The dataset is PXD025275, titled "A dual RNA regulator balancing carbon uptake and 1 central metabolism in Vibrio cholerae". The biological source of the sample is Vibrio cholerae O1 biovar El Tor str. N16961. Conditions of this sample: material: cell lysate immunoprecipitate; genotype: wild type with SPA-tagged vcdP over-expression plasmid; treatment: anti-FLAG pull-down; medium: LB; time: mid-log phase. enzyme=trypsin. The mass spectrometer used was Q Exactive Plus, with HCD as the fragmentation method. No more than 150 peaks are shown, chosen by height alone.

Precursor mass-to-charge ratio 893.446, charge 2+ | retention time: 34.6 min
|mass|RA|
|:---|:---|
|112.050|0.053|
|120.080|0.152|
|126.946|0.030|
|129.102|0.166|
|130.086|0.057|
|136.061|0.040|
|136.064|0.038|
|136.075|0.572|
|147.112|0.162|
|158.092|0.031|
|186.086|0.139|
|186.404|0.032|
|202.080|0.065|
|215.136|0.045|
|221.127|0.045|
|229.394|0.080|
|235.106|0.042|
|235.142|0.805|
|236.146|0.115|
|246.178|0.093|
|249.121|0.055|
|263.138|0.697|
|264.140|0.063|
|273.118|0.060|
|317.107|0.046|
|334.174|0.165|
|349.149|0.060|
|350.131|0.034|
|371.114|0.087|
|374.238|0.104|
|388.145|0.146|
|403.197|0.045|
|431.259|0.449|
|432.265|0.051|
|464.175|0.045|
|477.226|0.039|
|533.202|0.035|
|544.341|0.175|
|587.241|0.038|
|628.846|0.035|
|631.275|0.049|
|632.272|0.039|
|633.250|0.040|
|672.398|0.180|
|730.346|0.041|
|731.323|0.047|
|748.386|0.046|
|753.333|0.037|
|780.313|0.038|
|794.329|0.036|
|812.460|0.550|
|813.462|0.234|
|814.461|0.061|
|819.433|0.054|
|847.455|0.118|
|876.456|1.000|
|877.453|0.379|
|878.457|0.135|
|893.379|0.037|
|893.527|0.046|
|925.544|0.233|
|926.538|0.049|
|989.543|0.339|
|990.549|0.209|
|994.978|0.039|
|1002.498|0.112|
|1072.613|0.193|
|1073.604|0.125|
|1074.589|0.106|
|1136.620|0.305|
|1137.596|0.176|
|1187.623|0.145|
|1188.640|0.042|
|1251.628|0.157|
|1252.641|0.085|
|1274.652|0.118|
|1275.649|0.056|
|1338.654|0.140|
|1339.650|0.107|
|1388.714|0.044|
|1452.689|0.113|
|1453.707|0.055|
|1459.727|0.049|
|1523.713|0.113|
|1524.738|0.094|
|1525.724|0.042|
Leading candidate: VYANSDFIGM(ox)QLGGAVK (near certain, 99%)
Chemical formula: C79H124N20O25S; Theoretical neutral mass: 1784.8767 Da; Cleavages seen: 13 of 16; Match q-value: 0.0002; Protein: Glycerol-3-phosphate dehydrogenase [NAD(P)+] (gpsA, Q9KNT0); Species: Vibrio cholerae; Observed mass: 1784.877 Da
Fragment assignments:
120.080: Imm-F
129.102: y1-H2O
130.086: y1-NH3
136.075: Imm-Y
147.112: y1
158.092: internal-AN-CO
186.086: internal-AN
202.080: internal-NS
235.106: internal-YA
235.142: a2
236.146: a2 M+1
246.178: y2
263.138: b2
264.140: b2 M+1
273.118: internal-ANS
317.107: internal-NSD
334.174: b3
349.149: internal-YAN
350.131: internal-SDF
374.238: y4
388.145: internal-ANSD
431.259: y5
432.265: y5 M+1
464.175: internal-NSDF
544.341: y6
633.250: b6-NH3
672.398: y7
780.313: b7-NH3
812.460: y9-CH4SO
813.462: y9-CH4SO M+1
814.461: y9-CH4SO M+2
819.433: y8
876.456: y9
877.453: y9 M+1
878.457: y9 M+2
925.544: y10-CH4SO
989.543: y10
990.549: y10 M+1
1072.613: y11-CH4SO
1251.628: y12
1252.641: y12 M+1
1338.654: y13
1339.650: y13 M+1
1388.714: y14-CH4SO